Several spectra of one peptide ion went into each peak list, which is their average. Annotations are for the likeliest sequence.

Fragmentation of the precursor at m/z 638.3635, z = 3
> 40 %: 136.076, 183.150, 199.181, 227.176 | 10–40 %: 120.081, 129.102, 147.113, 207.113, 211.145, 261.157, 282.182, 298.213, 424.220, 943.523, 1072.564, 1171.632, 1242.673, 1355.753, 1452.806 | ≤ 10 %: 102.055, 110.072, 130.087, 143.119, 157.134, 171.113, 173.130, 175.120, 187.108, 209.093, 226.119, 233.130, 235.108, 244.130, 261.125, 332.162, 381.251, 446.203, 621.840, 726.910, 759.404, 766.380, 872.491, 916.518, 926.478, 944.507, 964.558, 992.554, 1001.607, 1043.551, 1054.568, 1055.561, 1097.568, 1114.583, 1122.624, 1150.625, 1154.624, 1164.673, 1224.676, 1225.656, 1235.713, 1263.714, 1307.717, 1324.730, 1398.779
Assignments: {"446.203": "y3", "759.404": "y6", "872.491": "y7", "943.523": "y8", "1072.564": "y9", "1171.632": "y10", "1242.673": "y11", "621.840": "y11++", "1355.753": "y12", "1452.806": "y13", "726.910": "y13++", "227.176": "b2", "298.213": "b3", "1054.568": "y9-H2O", "1224.676": "y11-H2O", "1225.656": "y11-NH3", "199.181": "a2", "143.119": "internal-AV-CO", "171.113": "internal-AV", "183.150": "internal-PI-CO", "207.113": "internal-AY-CO", "211.145": "internal-PI", "233.130": "internal-YP-CO", "235.108": "internal-AY", "261.125": "internal-YP", "282.182": "internal-PIA", "332.162": "internal-AYP", "381.251": "internal-PIAV", "102.055": "E immonium", "136.076": "Y immonium", "1055.561": "y9-H2O M+1"}
Top hit: LIAYPIAVEALSLIYNK plus a sodium ion in place of a proton (+21.982 Da), site not determined 0.98
Protein match: Maltose/maltodextrin-binding periplasmic protein (malE, P0AEX9)
Location: 129-145

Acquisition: Material from Escherichia coli was analysed. Fragmentation was done with HCD.